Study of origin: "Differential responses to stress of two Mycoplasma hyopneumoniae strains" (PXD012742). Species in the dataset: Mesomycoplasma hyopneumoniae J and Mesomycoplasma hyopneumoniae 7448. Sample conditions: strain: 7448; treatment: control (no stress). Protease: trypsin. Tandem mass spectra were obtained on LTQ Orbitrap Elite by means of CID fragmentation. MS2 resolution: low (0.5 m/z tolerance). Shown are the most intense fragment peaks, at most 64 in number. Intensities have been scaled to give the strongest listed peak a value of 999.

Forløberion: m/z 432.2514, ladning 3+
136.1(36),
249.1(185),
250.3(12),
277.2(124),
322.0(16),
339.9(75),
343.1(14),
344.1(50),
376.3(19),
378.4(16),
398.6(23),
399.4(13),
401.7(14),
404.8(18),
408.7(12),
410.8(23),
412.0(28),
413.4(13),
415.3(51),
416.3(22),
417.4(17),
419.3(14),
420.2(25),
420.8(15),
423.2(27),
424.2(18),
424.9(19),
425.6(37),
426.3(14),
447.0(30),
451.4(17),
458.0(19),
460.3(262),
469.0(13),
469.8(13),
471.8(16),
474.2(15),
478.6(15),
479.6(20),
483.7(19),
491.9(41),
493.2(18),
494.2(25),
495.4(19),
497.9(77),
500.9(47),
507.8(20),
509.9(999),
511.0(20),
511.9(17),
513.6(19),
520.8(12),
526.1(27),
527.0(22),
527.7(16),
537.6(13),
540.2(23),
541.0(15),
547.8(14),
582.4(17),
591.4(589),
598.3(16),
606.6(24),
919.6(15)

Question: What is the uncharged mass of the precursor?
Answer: Result 1293.732 Da; calc: (m/z − 1.00728) × 3.

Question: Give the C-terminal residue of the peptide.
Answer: Lysine (K).

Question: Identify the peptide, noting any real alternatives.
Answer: {"IYVPSYKLSPK": 0.98}

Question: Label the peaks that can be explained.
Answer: 509.9 [y9++], 591.4 [y10++], 460.3 [y8++], 249.1 [a2], 277.2 [b2], 500.9 [y9-H2O++], 136.1 [imm Y], 412.0 [y7++]

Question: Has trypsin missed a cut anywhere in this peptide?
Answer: 1 in total, after K7.